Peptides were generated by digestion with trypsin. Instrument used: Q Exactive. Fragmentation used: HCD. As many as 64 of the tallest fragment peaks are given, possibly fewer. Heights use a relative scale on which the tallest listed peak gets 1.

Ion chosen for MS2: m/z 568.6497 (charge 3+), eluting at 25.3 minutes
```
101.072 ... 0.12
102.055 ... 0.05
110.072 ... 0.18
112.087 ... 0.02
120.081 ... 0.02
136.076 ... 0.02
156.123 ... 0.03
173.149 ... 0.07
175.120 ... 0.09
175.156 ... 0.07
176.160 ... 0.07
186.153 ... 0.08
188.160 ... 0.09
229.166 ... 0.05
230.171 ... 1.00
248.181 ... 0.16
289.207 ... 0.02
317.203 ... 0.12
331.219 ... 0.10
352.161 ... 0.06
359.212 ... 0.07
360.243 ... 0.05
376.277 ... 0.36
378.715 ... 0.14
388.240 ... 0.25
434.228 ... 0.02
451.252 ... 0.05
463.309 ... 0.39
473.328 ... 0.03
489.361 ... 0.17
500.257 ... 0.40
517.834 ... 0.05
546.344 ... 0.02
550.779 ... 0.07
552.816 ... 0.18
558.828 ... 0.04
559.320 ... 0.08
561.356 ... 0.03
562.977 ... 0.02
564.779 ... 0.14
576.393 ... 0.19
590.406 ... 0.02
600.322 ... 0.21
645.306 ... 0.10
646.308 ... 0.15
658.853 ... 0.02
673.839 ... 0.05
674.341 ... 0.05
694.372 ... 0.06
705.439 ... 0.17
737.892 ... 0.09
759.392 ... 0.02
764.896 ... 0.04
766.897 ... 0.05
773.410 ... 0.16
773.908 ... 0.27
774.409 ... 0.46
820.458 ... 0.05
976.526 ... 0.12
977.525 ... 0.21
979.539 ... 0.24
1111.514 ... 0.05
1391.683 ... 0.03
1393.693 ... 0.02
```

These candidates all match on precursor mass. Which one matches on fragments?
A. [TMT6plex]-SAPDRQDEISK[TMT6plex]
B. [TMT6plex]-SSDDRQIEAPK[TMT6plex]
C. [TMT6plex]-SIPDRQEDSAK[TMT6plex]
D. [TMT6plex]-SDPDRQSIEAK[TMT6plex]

A, which is [TMT6plex]-SAPDRQDEISK[TMT6plex].

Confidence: very strong
Peak assignments: 230.171 whole tag, 500.257 b7 2+, 463.309 y2, 376.277 y1, 388.240 b2, 600.322 b4, 576.393 y3, 552.816 y7 2+, 705.439 y4, 564.779 b8 2+, 378.715 b5 2+, 317.203 b1, 101.072 imm. Q, 694.372 y10 2+, 820.458 y5, 102.055 imm. E, 360.243 a2, 562.977 precursor-NH3 3+, 289.207 a1, 112.087 imm. R-NH3, 658.853 y9 2+, 434.228 b6-NH3 2+